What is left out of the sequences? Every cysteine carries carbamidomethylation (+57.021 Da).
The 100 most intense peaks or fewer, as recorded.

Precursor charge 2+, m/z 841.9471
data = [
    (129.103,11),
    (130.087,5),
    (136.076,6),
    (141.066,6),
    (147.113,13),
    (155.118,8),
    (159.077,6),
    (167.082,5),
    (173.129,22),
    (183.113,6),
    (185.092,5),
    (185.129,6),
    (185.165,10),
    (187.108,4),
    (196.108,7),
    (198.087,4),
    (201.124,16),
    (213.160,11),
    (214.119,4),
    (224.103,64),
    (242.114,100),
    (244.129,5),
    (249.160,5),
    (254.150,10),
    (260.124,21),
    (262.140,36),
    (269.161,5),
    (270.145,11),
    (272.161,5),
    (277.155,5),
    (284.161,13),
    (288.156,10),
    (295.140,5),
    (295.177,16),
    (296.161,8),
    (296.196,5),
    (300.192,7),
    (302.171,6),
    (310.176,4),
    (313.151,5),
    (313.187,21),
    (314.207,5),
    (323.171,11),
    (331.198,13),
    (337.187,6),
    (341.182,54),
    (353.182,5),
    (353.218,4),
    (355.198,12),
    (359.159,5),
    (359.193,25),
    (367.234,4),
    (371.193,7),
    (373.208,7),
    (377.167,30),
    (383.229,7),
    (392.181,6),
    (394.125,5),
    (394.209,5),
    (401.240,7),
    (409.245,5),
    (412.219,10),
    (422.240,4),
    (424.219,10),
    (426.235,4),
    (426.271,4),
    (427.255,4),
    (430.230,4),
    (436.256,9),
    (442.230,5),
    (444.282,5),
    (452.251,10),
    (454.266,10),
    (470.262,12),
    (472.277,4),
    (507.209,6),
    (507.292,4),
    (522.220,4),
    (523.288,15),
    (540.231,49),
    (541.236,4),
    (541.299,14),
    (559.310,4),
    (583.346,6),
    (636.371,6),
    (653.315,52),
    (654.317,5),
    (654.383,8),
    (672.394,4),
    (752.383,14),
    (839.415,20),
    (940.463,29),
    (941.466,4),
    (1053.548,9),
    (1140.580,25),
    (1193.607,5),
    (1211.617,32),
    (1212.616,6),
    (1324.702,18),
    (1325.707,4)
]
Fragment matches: 147.113 [y1+ +K], 262.140 [y2+ +D], 377.167 [y3+ +D], 540.231 [y4+ +Y], 653.315 [y5+ +L], 752.383 [y6+ +V], 839.415 [y7+ +S], 940.463 [y8+ +T], 1053.548 [y9+ +L], 1140.580 [y10+ +S], 1211.617 [y11+ +A], 1324.702 [y12+ +I], 159.077 [b2+ +GT], 260.124 [b3+ +T], 359.193 [b4+ +V], 472.277 [b5+ +I], 129.103 [y1-H2O+], 130.087 [y1-NH3+], 244.129 [y2-H2O+], 359.159 [y3-H2O+], 522.220 [y4-H2O+], 1193.607 [y11-H2O+], 141.066 [b2-H2O+], 242.114 [b3-H2O+], 341.182 [b4-H2O+], 454.266 [b5-H2O+], 331.198 [a4+], 444.282 [a5+], 173.129 [int TV-CO], 183.113 [int TV-H2O], 185.129 [int IA], 185.165 [int VI-CO], 187.108 [int SV], 201.124 [int TV], 213.160 [int VI], 249.160 [int LY-CO], 254.150 [int IAS-H2O], 270.145 [int TSV-H2O], 272.161 [int IAS], 277.155 [int LY], 284.161 [int TTV-H2O], 288.156 [int TSV], 296.196 [int TVI-H2O], 300.192 [int SVL], 302.171 [int TTV], 314.207 [int TVI], 373.208 [int ASLT], 392.181 [int LYD], 394.125 [int YDD], 401.240 [int LTSV], 507.209 [int LYDD], 136.076 [Imm-Y], 541.236 [y4+ M+1], 654.317 [y5+ M+1], 941.466 [y8+ M+1], 1212.616 [y11+ M+1], 1325.707 [y12+ M+1]
Putative peptide: GTTVIASLTSVLYDDK, 99%
Modified residues: none
Explained intensity: 69%
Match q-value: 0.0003
Neutral mass: 1681.880 Da
Order taken from the database: G1-T2

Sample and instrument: This one is from Mus musculus. The study measures protein turnover and expression of intestinal epithelial cell proteins in mice by in vivo stable isotope labelling over time. Five intestinal segments are compared, and germ-free mice are compared with conventionally raised mice. Recorded for this sample: fraction: SAX fraction pH 3. The protein sample was treated with trypsin for digestion. Fragmentation | HCD.